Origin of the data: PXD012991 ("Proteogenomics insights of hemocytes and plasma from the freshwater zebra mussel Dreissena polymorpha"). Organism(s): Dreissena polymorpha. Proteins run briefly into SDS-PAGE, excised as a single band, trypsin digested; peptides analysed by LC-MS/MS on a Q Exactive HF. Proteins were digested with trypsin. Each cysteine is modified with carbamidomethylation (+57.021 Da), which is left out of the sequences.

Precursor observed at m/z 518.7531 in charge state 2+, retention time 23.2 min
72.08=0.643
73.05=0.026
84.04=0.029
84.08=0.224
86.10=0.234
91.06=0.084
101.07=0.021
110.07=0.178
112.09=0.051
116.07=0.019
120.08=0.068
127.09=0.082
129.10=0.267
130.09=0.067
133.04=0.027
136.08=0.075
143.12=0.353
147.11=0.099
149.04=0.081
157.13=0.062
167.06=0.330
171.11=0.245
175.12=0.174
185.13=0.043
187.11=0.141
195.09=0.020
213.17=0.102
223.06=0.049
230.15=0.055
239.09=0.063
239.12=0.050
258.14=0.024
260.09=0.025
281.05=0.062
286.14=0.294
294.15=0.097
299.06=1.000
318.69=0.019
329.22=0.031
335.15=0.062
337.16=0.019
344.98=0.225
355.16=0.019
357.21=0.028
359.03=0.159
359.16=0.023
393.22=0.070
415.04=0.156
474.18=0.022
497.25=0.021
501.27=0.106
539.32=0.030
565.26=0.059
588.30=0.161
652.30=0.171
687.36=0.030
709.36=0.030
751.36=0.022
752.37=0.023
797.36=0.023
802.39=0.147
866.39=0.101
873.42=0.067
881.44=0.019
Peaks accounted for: 147.11 y1 +K, 294.15 y2 +M(ox), 393.22 y3 +V, 565.26 y5 +GD, 652.30 y6 +S, 751.36 y7 +V, 866.39 y8 +D, 171.11 b2 +VA, 286.14 b3 +D, 129.10 y1-H2O, 130.09 y1-NH3, 230.15 y2-CH4SO, 329.22 y3-CH4SO, 501.27 y5-CH4SO, 588.30 y6-CH4SO, 687.36 y7-CH4SO, 802.39 y8-CH4SO, 143.12 a2, 258.14 a3, 260.09 int. SGD, 359.16 int. DVSG, 72.08 imm(V), 84.08 imm(K-NH3)
Suggested sequence: VADVSGDVM(ox)K, 0.99
PTMs: oxidation on M9
Chemical formula: C42H73N11O17S
Error: +1.0 ppm
Bond coverage: 7 of 9
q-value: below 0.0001
Protein's organism: Dreissena polymorpha
Stretches of unproven order: V1-A2, G6-D7